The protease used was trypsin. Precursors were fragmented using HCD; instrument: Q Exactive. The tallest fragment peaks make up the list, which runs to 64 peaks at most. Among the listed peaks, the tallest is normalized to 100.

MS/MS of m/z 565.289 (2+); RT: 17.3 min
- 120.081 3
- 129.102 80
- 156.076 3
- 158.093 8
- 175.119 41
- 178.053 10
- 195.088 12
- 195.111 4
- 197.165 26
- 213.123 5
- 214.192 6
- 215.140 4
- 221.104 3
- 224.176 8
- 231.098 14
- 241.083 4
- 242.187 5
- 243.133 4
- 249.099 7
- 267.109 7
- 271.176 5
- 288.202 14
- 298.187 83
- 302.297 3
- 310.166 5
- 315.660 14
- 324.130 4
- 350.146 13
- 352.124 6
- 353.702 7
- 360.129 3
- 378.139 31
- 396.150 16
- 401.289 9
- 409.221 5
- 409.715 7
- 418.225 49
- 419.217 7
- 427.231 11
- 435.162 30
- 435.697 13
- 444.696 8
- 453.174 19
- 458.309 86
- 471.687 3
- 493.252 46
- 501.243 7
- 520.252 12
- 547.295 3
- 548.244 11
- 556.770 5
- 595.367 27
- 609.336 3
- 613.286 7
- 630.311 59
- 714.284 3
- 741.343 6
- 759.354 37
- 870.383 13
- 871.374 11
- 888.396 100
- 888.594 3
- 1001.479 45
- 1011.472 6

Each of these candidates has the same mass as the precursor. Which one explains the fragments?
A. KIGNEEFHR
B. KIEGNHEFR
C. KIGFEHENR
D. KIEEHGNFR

D (KIEEHGNFR). Matched ions (b and y): 6 for A, 7 for B, 6 for C and 9 for D.

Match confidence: confident
Ion assignments: 175.12 -> y1, 493.25 -> y4, 630.31 -> y5, 315.66 -> y5++, 759.35 -> y6, 888.40 -> y7, 1001.48 -> y8, 501.24 -> y8++, 242.19 -> b2, 158.09 -> y1-NH3, 613.29 -> y5-NH3, 741.34 -> y6-H2O, 870.38 -> y7-H2O, 871.37 -> y7-NH3, 435.70 -> y7-H2O++, 224.18 -> b2-H2O, 310.17 -> b5-H2O++, 214.19 -> a2, 195.09 -> internal-HG, 215.14 -> internal-IE-CO, 243.13 -> internal-IE, 249.10 -> internal-EH-H2O, 267.11 -> internal-EH, 324.13 -> internal-EHG, 378.14 -> internal-EEH-H2O, 396.15 -> internal-EEH, 453.17 -> internal-EEHG, 120.08 -> Imm-F